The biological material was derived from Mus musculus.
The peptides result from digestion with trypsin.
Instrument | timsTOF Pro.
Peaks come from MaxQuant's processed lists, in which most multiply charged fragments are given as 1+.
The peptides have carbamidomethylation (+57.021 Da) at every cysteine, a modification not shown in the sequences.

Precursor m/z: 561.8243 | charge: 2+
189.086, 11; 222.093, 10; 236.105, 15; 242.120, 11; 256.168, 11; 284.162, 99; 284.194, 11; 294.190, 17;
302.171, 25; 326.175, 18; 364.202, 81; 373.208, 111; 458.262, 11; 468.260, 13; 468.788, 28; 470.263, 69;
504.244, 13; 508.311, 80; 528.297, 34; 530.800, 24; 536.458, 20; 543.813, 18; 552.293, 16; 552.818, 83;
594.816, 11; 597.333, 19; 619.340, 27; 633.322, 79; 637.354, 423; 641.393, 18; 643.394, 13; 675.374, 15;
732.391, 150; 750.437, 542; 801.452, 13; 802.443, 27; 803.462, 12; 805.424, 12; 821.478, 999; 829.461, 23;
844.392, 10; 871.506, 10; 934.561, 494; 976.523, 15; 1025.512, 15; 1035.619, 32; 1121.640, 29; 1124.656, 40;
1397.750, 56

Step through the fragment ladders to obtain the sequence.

Precursor neutral mass is 1121.634 Da (m/z 561.8243, charge state 2+).

y ladder from the C-terminus, baseline water + proton = 19.018:
y ion 508.311: +489.293 = residues left unassigned
y ion 637.354: +129.043 = E
y ion 750.437: +113.083 = L/I
y ion 821.478: +71.041 = A
y ion 934.561: +113.083 = L/I
y ion 1035.619: +101.058 = T
MH+ minus the last y ion: 87.02 = S

b ladder as read from the N-terminus, with a proton (1.007) as the base:
b2 189.086: +188.079 = a gap (could be G + M, or S + T, in either order)
b3 302.171: +113.085 = L/I
b4 373.208: +71.037 = A
b ion 829.461: +456.253 = residues left unassigned
b ion 976.523: +147.062 = F
Remainder from the last b ion to MH+ minus water: 128.11 = K

Between the cleavages of b 829.461 and y 508.311, by the precursor mass: 214.12 = a gap (could be L/I + T, in either order)

That gives STLALE(214.12 Da)FK; these steps do not settle the rest. L = Leu or Ile.

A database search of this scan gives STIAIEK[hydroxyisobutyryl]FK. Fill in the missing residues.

214.12: K[hydroxyisobutyryl], 214.132 by calculation
Peptide mass: 1121.633 Da (calculated).

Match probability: 90%
Peaks accounted for:
508.311	y3 +K[hydroxyisobutyryl]FK
637.354	y4 +E
750.437	y5 +I
821.478	y6 +A
934.561	y7 +I
1035.619	y8 +T
189.086	b2 +ST
302.171	b3 +I
373.208	b4 +A
829.461	b7 +IEK[hydroxyisobutyryl]
976.523	b8 +F
619.340	y4-H2O
803.462	y6-H2O
284.162	b3-H2O
597.333	b6-H2O
552.818	precursor-H2O++